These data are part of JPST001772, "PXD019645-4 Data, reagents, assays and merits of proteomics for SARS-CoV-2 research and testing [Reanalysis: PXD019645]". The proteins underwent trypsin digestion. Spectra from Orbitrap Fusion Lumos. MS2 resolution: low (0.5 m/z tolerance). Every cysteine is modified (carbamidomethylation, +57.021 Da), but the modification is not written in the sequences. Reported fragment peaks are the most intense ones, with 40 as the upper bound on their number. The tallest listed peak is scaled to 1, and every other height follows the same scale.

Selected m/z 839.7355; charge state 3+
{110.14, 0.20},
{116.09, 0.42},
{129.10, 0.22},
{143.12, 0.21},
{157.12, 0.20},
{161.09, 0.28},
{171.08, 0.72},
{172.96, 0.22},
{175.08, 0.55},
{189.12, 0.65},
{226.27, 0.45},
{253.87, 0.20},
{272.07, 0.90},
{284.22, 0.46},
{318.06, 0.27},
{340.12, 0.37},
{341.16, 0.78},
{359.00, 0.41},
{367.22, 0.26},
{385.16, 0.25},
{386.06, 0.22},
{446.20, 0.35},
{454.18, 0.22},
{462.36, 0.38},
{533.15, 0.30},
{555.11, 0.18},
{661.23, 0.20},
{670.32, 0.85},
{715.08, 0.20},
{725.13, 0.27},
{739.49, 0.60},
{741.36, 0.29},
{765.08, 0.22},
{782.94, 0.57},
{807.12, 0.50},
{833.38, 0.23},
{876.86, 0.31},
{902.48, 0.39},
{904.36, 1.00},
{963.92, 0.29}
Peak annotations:
immonium H: 110.14
y1-18: 157.12
a2: 161.09
b2-18: 171.08
y1: 175.08
b2: 189.12
b3-18: 272.07
y4: 533.15
b7-17: 661.23
y5: 670.32
y13^2: 739.49
y6: 741.36
y14^2: 782.94
b17^2: 807.12
y15^2: 833.38
y16^2: 876.86
y7: 904.36
y18^2: 963.92
Assignment: STTSLTSSSTSGSSDKVYAHQMVR
Match confidence: highly likely
Modified residues: none
Monoisotopic mass: 2516.1813 Da
Explained intensity: 55%
Cleavages seen: 11 of 23
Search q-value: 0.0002
Neutral mass: 2516.185 Da
Stretches of unproven order: S1-T2, T3-T6, G12-V17, Q21-V23